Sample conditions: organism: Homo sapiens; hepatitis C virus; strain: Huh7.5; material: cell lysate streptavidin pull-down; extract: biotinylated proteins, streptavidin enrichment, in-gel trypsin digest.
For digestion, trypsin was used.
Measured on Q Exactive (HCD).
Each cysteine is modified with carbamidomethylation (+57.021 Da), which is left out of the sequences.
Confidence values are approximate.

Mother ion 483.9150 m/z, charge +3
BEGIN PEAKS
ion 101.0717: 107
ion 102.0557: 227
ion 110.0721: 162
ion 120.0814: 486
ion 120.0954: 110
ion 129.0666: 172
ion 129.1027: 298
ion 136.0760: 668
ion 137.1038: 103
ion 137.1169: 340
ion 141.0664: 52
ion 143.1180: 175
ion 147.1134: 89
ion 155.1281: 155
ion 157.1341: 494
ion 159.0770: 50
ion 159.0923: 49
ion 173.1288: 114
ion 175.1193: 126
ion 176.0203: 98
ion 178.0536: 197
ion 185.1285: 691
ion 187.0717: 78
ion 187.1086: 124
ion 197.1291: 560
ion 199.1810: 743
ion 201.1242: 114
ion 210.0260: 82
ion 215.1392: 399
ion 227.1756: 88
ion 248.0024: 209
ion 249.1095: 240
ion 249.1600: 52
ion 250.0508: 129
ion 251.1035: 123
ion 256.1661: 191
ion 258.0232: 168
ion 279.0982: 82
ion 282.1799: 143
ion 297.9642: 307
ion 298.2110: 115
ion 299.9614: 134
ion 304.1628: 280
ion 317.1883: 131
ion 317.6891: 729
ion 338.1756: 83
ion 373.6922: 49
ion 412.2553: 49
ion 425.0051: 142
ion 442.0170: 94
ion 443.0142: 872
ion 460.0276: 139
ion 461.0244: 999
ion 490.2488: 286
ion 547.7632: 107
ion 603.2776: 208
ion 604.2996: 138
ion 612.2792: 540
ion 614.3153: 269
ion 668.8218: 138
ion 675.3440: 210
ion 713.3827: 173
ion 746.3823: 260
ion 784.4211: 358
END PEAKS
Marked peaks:
  185.13 y1 +R[Label:13C(6)15N(4)]
  282.18 y2 +P
  317.69 y4 2+ +WR[Label:13C(6)15N(4)]
  490.25 y7 2+ +TED
  547.76 y8 2+ +D
  612.28 y9 2+ +E
  668.82 y10 2+ +I
  227.18 b2 +LI
  603.28 y9-H2O 2+
  199.18 a2
  102.06 imm E
  159.09 imm W
Candidate: LIEDTEDWR[Label:13C(6)15N(4)]PR[Label:13C(6)15N(4)] (99%)
Mods: a heavy SILAC label on R9 and a heavy SILAC label on R11
Elemental formula: C50[13C]12H96N10[15N]8O21
Explained intensity: 26%
Bonds covered: 7 of 10
Neutral mass: 1448.723 Da
Order not fixed by the main ion series: T5-D7, W8-R9